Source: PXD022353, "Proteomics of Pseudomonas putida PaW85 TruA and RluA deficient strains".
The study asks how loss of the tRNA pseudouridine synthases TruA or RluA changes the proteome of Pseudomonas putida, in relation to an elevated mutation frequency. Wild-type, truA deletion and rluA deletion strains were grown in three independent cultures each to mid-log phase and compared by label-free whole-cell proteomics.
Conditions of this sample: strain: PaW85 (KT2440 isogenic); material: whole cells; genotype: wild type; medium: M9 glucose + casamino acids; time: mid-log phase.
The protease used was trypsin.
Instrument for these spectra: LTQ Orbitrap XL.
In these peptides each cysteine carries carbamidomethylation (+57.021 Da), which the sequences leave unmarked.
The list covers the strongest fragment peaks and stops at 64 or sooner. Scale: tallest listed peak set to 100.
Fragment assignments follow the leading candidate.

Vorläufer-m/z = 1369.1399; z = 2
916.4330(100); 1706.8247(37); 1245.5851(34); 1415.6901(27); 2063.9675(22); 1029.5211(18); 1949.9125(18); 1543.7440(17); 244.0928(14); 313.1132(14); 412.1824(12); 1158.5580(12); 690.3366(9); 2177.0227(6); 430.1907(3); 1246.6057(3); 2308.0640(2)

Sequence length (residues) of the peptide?
24 residues.

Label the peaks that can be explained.
690.3366  y6+
916.4330  y8+ +PE
1029.5211  y9+ +L
1158.5580  y10+ +E
1245.5851  y11+ +S
1415.6901  y13+ +GL
1543.7440  y14+ +Q
1706.8247  y15+ +Y
1949.9125  y17+ +GW
2063.9675  y18+ +N
2177.0227  y19+ +L
2308.0640  y20+ +M
244.0928  b2+ +NE
430.1907  b4+ +SV
313.1132  b3-H2O+
412.1824  b4-H2O+

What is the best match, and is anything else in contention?
NESVMLNGWYQGLSELPEGTELDR
Match confidence: confident, 99%

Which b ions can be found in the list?
b2 and b4.

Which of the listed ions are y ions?
y6, y8, y9, y10, y11, y13, y14, y15, y17, y18, y19 and y20.